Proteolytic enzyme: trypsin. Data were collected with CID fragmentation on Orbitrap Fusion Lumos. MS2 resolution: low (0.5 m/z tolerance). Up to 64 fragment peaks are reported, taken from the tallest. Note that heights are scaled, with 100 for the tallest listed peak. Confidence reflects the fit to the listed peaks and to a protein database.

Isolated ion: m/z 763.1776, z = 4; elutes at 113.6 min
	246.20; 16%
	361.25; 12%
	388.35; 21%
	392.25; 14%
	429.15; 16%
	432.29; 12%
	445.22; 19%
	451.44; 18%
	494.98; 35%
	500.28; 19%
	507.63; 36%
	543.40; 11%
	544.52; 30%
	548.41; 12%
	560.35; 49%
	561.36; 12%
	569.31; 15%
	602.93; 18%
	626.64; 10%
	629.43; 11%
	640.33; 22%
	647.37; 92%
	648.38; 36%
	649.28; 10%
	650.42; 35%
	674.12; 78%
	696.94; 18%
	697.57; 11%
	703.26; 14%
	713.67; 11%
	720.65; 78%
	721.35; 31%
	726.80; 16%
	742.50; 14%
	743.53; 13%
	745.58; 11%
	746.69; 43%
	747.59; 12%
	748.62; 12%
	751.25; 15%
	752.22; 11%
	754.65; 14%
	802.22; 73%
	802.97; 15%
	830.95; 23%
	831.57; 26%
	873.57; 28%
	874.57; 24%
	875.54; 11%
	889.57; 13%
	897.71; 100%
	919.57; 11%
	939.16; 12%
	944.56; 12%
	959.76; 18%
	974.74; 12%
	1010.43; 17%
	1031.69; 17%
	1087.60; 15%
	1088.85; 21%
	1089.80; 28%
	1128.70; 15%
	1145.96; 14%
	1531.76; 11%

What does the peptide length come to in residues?
Residue count: 24.

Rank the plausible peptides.
[TMTpro]-SPASIEVVK[TMTpro]PMEAASAILSQADAR (prob. 99%)

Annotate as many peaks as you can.
246.20 = y2 | 361.25 = y3 | 392.25 = b1 | 432.29 = y4 | 494.98 = b7^2+ | 544.52 = b8^2+ | 560.35 = y5 or b3 | 629.43 = b4-18 or y6-18 | 647.37 = y6 or b4 | 721.35 = y18^3+ | 742.50 = b5-18 or y7-18 | 802.22 = y20^3+ | 873.57 = y8 | 889.57 = b6 | 939.16 = b12^2+ | 944.56 = y9 | 974.74 = b13^2+ | 1010.43 = b14^2+ | 1031.69 = y10 or y17^2+ | 1087.60 = b8 | 1145.96 = y19^2+ or b17^2+

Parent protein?
Guanine nucleotide-binding protein-like 3 (GNL3, Q9BVP2), residues 324 to 347.